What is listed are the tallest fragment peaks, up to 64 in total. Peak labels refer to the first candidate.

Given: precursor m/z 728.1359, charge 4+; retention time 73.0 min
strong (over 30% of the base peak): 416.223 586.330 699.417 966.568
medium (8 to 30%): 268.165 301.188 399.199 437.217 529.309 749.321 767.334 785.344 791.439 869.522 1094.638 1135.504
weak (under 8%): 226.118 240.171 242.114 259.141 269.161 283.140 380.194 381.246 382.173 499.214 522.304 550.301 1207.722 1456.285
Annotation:
m/z 226.118: int. PQ
m/z 242.114: b3
m/z 268.165: int. PGI
m/z 283.140: int. GPQ
m/z 380.194: int. PGPQ
m/z 399.199: y4-NH3
m/z 416.223: y4
m/z 437.217: int. PGPQG
m/z 499.214: b6
m/z 529.309: y5
m/z 550.301: int. PGPQGL
m/z 586.330: y6
m/z 699.417: y7
m/z 767.334: b10-H2O
m/z 785.344: b10
m/z 869.522: y9
m/z 966.568: y10
m/z 1094.638: y12
m/z 1135.504: b14-H2O
m/z 1207.722: y13
Peptide: GPSGEAGTAGPP(ox)GTPGPQGLLGAPGILGLPGSR, very low, 30% / GPSGEAGTAGPPGTP(ox)GPQGLLGAPGILGLPGSR, very low, 5%
The peaks do not settle the modification site.
Precursor neutral mass: 2908.514 Da

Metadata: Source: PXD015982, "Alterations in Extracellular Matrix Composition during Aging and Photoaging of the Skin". The biological source of the sample is Homo sapiens. Sample details: material: skin, hip; extract: insoluble ECM fraction (CNBr digest). The digesting enzyme was trypsin. Analysis was carried out on LTQ Orbitrap Velos.